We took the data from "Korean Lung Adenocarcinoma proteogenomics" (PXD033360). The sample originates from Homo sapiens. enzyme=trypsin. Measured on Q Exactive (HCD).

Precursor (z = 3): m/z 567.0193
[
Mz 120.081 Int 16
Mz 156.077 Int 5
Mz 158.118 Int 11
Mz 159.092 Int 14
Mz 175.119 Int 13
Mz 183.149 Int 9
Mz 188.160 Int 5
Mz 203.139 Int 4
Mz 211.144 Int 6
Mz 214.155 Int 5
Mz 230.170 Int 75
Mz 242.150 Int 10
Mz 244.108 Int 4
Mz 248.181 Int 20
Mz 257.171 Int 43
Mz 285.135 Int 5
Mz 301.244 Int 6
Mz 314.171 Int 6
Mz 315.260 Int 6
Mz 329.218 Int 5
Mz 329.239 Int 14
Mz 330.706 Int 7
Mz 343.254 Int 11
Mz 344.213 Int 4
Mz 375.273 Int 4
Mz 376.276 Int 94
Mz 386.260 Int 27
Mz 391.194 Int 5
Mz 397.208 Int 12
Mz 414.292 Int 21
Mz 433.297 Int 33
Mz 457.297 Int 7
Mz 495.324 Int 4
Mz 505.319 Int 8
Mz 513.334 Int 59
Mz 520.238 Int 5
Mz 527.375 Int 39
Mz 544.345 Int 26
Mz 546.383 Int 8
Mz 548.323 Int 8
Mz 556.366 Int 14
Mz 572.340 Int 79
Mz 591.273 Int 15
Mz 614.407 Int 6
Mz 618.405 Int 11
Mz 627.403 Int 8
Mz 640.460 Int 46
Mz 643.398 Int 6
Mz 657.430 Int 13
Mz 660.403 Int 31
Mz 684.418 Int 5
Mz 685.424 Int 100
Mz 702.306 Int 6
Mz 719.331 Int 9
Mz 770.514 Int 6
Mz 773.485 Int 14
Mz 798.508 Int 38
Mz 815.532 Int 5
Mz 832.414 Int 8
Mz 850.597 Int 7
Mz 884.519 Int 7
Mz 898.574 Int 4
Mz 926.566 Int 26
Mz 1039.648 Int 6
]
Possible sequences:
- (+229.16)-VGWLIQLFHK(+229.16) (99%)
Molecular formula: C78[13C]8H133N17[15N]2O16; Calculated monoisotopic mass: 1698.0387 Da; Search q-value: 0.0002; From protein: Bactericidal permeability-increasing protein (BPI, P17213); Position in protein: 182-191; Taxon: Homo sapiens
Fragment annotation: y1 (376.276); y2 (513.334); y2^2 (257.171); y3 (660.403); y3^2 (330.706); y4 (773.485); b1 (329.239); b2 (386.260); b3 (572.340); b4 (685.424); b5 (798.508); b6 (926.566); b7 (1039.648); y2-H2O (495.324); y5-NH3 (884.519); a1 (301.244); a3 (544.345); a4 (657.430); a5 (770.514); a6 (898.574); internal IQ-CO (214.155); internal IQ (242.150); internal GW (244.108); internal FH (285.135); imm. F (120.081); imm. W (159.092); whole tag (230.170)